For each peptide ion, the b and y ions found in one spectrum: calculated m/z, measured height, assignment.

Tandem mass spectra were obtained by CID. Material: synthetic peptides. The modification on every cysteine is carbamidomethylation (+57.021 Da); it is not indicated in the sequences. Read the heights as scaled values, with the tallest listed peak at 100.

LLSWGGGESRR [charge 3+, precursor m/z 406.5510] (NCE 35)
	(166.1137; 1) = y_2 2+
	(175.1190; 1) = y_1
	(209.6297; 1) = y_3 2+
	(227.1754; 10) = b_2
	(274.1510; 1) = y_4 2+
	(302.6617; 1) = y_5 2+
	(314.2074; 1) = b_3
	(331.1725; 1) = y_6 2+
	(331.2201; 1) = y_2
	(359.6832; 4) = y_7 2+
	(418.2521; 1) = y_3
	(452.7228; 5) = y_8 2+
	(496.2389; 100) = y_9 2+
	(500.2867; 1) = b_4
	(522.2671; 1) = b_10 2+
	(552.7809; 6) = y_10 2+
	(604.3162; 1) = y_5
	(614.3297; 1) = b_6
	(800.3937; 1) = b_8
	(887.4258; 1) = b_9

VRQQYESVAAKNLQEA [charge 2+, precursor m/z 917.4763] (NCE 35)
	(256.1768; 1) = b_2
	(347.1561; 3) = y_3
	(384.2354; 2) = b_3
	(460.2402; 2) = y_4
	(472.2640; 1) = y_9 2+
	(512.2939; 8) = b_4
	(531.2723; 1) = b_9 2+
	(566.7909; 1) = b_10 2+
	(574.2831; 5) = y_5
	(580.3013; 1) = y_11 2+
	(630.8384; 4) = b_11 2+
	(675.3573; 13) = b_5
	(687.8599; 18) = b_12 2+
	(702.3781; 28) = y_6
	(744.4019; 15) = b_13 2+
	(773.4152; 24) = y_7
	(789.8915; 1) = y_14 2+
	(804.3999; 46) = b_6
	(808.4312; 29) = b_14 2+
	(844.4523; 30) = y_8
	(867.9421; 3) = y_15 2+
	(872.9525; 55) = b_15 2+
	(891.4319; 18) = b_7
	(943.5208; 4) = y_9
	(990.5003; 76) = b_8
	(1030.5527; 18) = y_10
	(1061.5375; 81) = b_9
	(1132.5746; 100) = b_10
	(1159.5953; 5) = y_11
	(1260.6696; 77) = b_11
	(1322.6587; 3) = y_12
	(1374.7124; 12) = b_12
	(1450.7173; 1) = y_13
	(1487.7965; 17) = b_13
	(1578.7759; 3) = y_14
	(1615.8551; 1) = b_14

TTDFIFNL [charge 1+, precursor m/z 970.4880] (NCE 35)
	(318.1296; 6) = b_3
	(393.2133; 11) = y_3
	(465.1980; 33) = b_4
	(506.2973; 14) = y_4
	(578.2820; 97) = b_5
	(653.3657; 11) = y_5
	(725.3505; 100) = b_6
	(768.3926; 12) = y_6
	(839.3934; 81) = b_7
	(869.4404; 1) = y_7

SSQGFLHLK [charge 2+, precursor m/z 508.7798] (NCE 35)
	(147.1128; 3) = y_1
	(175.0713; 6) = b_2
	(260.1969; 15) = y_2
	(303.1299; 2) = b_3
	(329.2078; 1) = y_5 2+
	(360.1514; 5) = b_4
	(379.1850; 3) = b_7 2+
	(397.2558; 22) = y_3
	(421.7478; 42) = y_7 2+
	(435.7271; 1) = b_8 2+
	(465.2638; 20) = y_8 2+
	(510.3398; 1) = y_4
	(620.3038; 3) = b_6
	(657.4083; 19) = y_5
	(714.4297; 100) = y_6
	(757.3628; 19) = b_7
	(842.4883; 20) = y_7
	(870.4468; 22) = b_8
	(929.5203; 1) = y_8

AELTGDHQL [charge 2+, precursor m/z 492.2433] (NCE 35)
	(132.1019; 1) = y_1
	(201.0870; 61) = b_2
	(260.1605; 2) = y_2
	(285.1375; 1) = y_5 2+
	(314.1711; 30) = b_3
	(335.6614; 1) = y_6 2+
	(362.6667; 1) = b_7 2+
	(392.2034; 51) = y_7 2+
	(397.2194; 18) = y_3
	(415.2187; 37) = b_4
	(426.6960; 16) = b_8 2+
	(456.7247; 6) = y_8 2+
	(472.2402; 6) = b_5
	(512.2463; 12) = y_4
	(569.2678; 71) = y_5
	(587.2672; 4) = b_6
	(670.3155; 100) = y_6
	(724.3260; 3) = b_7
	(783.3995; 97) = y_7
	(852.3846; 5) = b_8
	(912.4421; 1) = y_8

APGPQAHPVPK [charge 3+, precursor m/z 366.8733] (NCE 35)
	(147.1128; 1) = y_1
	(169.0972; 5) = b_2
	(172.1206; 1) = y_3 2+
	(226.1186; 2) = b_3
	(244.1656; 3) = y_2
	(289.1765; 1) = y_5 2+
	(324.6950; 1) = y_6 2+
	(343.2340; 100) = y_3
	(378.6930; 1) = b_8 2+
	(388.7243; 1) = y_7 2+
	(428.2272; 2) = b_9 2+
	(437.2507; 7) = y_8 2+
	(440.2867; 5) = y_4
	(451.2299; 1) = b_5
	(465.7614; 70) = y_9 2+
	(476.7536; 1) = b_10 2+
	(514.2878; 13) = y_10 2+
	(522.2671; 1) = b_6
	(577.3456; 1) = y_5
	(648.3828; 1) = y_6
	(659.3260; 1) = b_7
	(756.3787; 1) = b_8
	(776.4413; 1) = y_7
	(855.4471; 1) = b_9
	(873.4941; 1) = y_8

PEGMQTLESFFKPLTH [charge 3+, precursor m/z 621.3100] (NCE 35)
	(227.1026; 8) = b_2
	(234.1343; 1) = y_4 2+
	(257.1244; 4) = y_2
	(284.1241; 5) = b_3
	(298.1818; 1) = y_5 2+
	(370.2085; 3) = y_3
	(371.7159; 3) = y_6 2+
	(415.1646; 3) = b_4
	(445.2502; 3) = y_7 2+
	(467.2613; 18) = y_4
	(488.7662; 20) = y_8 2+
	(543.2231; 8) = b_5
	(553.2875; 5) = y_9 2+
	(595.3562; 16) = y_5
	(644.2708; 5) = b_6
	(660.3533; 9) = y_11 2+
	(698.3343; 1) = b_12 2+
	(724.3826; 10) = y_12 2+
	(742.4246; 19) = y_6
	(746.8607; 1) = b_13 2+
	(757.3549; 6) = b_7
	(789.9029; 5) = y_13 2+
	(803.4027; 3) = b_14 2+
	(818.4136; 100) = y_14 2+
	(886.3975; 7) = b_8
	(889.4930; 7) = y_7
	(973.4295; 4) = b_9
	(976.5251; 9) = y_8
	(1105.5676; 5) = y_9
	(1120.4979; 2) = b_10
	(1218.6517; 1) = y_10
	(1267.5664; 2) = b_11
	(1319.6995; 1) = y_11
	(1395.6613; 1) = b_12
	(1447.7579; 1) = y_12
	(1578.7985; 1) = y_13

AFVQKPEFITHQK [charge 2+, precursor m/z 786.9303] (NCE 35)
	(275.1714; 2) = y_2
	(318.1812; 7) = b_3
	(336.1974; 1) = b_6 2+
	(387.2189; 1) = y_6 2+
	(412.2303; 4) = y_3
	(446.2398; 5) = b_4
	(500.2665; 1) = y_8 2+
	(513.2780; 7) = y_4
	(530.7949; 1) = b_9 2+
	(564.3140; 6) = y_9 2+
	(574.3348; 4) = b_5
	(626.3621; 5) = y_5
	(628.3433; 3) = y_10 2+
	(649.8482; 1) = b_11 2+
	(671.3875; 2) = b_6
	(677.8775; 15) = y_11 2+
	(713.8775; 26) = b_12 2+
	(751.4117; 6) = y_12 2+
	(773.4304; 6) = y_6
	(800.4301; 3) = b_7
	(902.4730; 2) = y_7
	(999.5258; 100) = y_8
	(1060.5826; 7) = b_9
	(1127.6207; 22) = y_9
	(1161.6302; 6) = b_10
	(1255.6793; 7) = y_10
	(1298.6892; 9) = b_11
	(1354.7478; 1) = y_11
	(1426.7478; 1) = b_12

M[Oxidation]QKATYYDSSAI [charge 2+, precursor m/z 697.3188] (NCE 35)
	(203.1390; 3) = y_2
	(276.1013; 4) = b_2
	(290.1711; 3) = y_3
	(377.2031; 5) = y_4
	(404.1962; 4) = b_3
	(475.2333; 10) = b_4
	(492.2300; 11) = y_5
	(509.2209; 15) = b_8 2+
	(552.7369; 23) = b_9 2+
	(559.7719; 2) = y_10 2+
	(576.2810; 16) = b_5
	(596.2530; 28) = b_10 2+
	(631.7715; 100) = b_11 2+
	(655.2933; 24) = y_6
	(739.3444; 29) = b_6
	(818.3567; 13) = y_7
	(902.4077; 33) = b_7
	(919.4044; 6) = y_8
	(990.4415; 3) = y_9
	(1017.4346; 19) = b_8
	(1104.4667; 13) = b_9
	(1118.5364; 5) = y_10
	(1191.4987; 16) = b_10
	(1246.5950; 1) = y_11
	(1262.5358; 5) = b_11

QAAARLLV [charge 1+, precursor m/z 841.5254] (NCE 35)
	(271.1401; 3) = b_3
	(342.1772; 3) = b_4
	(344.2544; 1) = y_3
	(498.2783; 43) = b_5
	(500.3555; 5) = y_4
	(571.3926; 7) = y_5
	(611.3624; 25) = b_6
	(642.4297; 11) = y_6
	(713.4669; 8) = y_7
	(724.4464; 100) = b_7